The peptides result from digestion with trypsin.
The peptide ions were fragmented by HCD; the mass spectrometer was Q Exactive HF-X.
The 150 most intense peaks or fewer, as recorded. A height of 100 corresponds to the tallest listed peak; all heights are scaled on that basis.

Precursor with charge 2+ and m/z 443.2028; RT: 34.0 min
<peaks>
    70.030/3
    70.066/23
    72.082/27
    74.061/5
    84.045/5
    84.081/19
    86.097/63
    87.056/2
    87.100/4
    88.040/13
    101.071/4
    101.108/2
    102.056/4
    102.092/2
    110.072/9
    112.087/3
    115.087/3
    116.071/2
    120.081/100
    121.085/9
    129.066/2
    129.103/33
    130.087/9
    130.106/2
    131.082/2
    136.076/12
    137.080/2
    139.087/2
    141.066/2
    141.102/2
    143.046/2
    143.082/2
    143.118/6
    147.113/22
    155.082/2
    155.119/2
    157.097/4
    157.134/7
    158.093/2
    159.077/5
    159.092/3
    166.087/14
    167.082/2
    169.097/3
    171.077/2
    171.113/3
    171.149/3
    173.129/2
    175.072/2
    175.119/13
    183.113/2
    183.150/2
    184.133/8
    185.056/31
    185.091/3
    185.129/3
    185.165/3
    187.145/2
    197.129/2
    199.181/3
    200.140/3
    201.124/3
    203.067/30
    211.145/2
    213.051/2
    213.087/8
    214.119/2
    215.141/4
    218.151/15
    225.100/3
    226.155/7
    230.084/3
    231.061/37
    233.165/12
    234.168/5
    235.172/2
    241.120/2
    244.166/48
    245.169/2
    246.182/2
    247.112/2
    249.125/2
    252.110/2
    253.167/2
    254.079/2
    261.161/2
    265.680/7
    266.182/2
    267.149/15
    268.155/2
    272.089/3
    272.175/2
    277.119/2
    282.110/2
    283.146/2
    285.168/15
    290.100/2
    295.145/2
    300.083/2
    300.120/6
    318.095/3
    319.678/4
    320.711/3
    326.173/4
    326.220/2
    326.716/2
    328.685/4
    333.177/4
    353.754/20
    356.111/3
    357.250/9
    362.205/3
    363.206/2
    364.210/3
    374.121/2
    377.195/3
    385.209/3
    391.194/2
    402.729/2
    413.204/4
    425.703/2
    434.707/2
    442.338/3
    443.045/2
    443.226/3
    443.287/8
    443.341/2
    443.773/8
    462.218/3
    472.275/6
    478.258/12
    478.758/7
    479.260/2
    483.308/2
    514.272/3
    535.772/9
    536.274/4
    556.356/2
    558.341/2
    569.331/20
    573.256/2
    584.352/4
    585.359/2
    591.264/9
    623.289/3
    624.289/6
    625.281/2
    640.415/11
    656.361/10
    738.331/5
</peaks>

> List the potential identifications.
FFEEDAK (prob. 99%)

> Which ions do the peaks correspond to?
147.113 y1
218.151 y2
333.177 y3
462.218 y4
591.264 y5
738.331 y6
295.145 b2
129.103 y1-H2O
130.087 y1-NH3
200.140 y2-H2O
201.124 y2-NH3
573.256 y5-H2O
267.149 a2
356.111 EED-H2O internal
374.121 EED internal
84.045 imm E-H2O
84.081 imm K-NH3
88.040 imm D
101.108 imm K
102.056 imm E
120.081 imm F
121.085 imm F 13C
130.106 y1-H2O 13C
268.155 a2 13C
Apparently also in the isolation window: DDSPDLPK [z=2] - b2 231.061, y2 244.166, b3 318.095, y3 357.250, y4 472.275, y5 569.331, y6 656.361